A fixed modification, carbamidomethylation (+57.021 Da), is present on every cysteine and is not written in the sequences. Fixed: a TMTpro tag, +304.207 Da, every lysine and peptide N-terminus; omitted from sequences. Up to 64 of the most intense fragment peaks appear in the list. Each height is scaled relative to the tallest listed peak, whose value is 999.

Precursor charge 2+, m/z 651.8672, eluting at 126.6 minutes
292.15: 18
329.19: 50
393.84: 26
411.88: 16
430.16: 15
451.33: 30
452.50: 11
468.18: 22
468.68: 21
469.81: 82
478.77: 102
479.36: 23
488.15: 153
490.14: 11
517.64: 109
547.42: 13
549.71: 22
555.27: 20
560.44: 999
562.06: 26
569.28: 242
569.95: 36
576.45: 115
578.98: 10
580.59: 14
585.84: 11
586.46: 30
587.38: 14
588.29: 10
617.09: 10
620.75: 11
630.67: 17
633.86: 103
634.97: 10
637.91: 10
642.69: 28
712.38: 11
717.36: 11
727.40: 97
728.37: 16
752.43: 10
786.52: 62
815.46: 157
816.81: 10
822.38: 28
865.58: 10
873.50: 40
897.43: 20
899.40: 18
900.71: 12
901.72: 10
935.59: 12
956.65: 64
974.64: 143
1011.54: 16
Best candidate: TGLPLSTYF (likely); else TGLPISTYF (long shot)
Neutral mass: 1301.720 Da
Labelled peaks (top candidate):
y_2: 329.19
b_3: 576.45
y_6: 727.40
y_6 13C: 728.37
b_5: 786.52
y_7-18: 822.38
b_6: 873.50
b_7-18: 956.65
b_7: 974.64

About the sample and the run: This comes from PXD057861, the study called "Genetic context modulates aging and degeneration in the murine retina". The material is from Mus musculus. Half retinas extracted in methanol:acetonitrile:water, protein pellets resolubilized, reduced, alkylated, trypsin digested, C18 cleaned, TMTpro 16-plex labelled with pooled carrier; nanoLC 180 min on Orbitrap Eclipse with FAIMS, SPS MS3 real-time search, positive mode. Conditions of this sample: material: retina; mixed conditions: nine mouse strains at 4, 12 and 18 months, both sexes, plus pooled carrier channel. For digestion, trypsin was used. Spectra were recorded on Orbitrap Eclipse using CID fragmentation. Low-resolution MS/MS; allow 0.5 m/z on fragment masses.